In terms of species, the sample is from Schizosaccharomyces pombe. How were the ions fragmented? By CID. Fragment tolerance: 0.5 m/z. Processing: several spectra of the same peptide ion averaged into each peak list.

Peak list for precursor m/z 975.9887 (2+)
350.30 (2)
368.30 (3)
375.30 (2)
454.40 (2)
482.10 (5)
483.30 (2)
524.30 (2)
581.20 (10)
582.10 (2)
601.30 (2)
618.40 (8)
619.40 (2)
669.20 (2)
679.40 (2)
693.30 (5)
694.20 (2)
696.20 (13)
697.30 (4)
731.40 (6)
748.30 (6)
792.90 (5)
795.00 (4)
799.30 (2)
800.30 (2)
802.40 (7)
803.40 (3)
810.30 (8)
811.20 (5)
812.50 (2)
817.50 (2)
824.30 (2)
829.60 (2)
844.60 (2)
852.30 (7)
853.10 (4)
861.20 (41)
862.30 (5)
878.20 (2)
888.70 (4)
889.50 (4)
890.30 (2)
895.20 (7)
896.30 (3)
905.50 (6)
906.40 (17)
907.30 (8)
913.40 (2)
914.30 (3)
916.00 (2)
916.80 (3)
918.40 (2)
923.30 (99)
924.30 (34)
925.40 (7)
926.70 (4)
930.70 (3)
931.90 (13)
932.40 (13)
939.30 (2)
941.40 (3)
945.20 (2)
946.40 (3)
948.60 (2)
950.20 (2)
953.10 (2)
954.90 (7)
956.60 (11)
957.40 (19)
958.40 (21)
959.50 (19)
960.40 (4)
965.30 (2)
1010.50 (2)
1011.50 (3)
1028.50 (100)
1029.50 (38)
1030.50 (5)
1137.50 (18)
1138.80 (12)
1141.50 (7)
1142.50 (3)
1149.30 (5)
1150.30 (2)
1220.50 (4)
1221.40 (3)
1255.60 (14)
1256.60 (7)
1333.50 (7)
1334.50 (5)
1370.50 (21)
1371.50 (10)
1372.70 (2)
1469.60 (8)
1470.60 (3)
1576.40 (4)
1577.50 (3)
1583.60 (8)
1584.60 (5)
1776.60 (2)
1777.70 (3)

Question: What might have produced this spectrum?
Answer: VMHNVDNIPEALNESLR, near certain, 99%

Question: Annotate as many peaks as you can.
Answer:
1028.50: y9
923.30: b8
861.20: y15++
1029.50: y9 isotope
924.30: b8 isotope
1370.50: y12
906.40: b8-NH3
1255.60: y11
696.20: b6
1371.50: y12 isotope
581.20: b5
810.30: b7
1583.60: y14
618.40: y5
1469.60: y13
907.30: b8-NH3 isotope
1141.50: y10
802.40: y7
1256.60: y11 isotope
1333.50: b12
905.50: b8-H2O
731.40: y6
1584.60: y14 isotope
811.20: b7 isotope
482.10: b4
1334.50: b12 isotope
1149.30: b10
1220.50: b11
697.30: b6 isotope
1142.50: y10 isotope
1470.60: y13 isotope
803.40: y7 isotope
1221.40: b11 isotope
914.30: y8-NH3
1011.50: y9-NH3
1010.50: y9-H2O
679.40: b6-NH3
375.30: y3
619.40: y5 isotope
1150.30: b10 isotope
913.40: y8-H2O
582.10: b5 isotope

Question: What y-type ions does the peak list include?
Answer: y3, y5, y6, y7, y9, y10, y11, y12, y13, y14 and y15.

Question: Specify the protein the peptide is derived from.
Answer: NAD/NADP-dependent indole-3-acetaldehyde reductase (SPAC19G12.09, O13848), residues 80 to 96.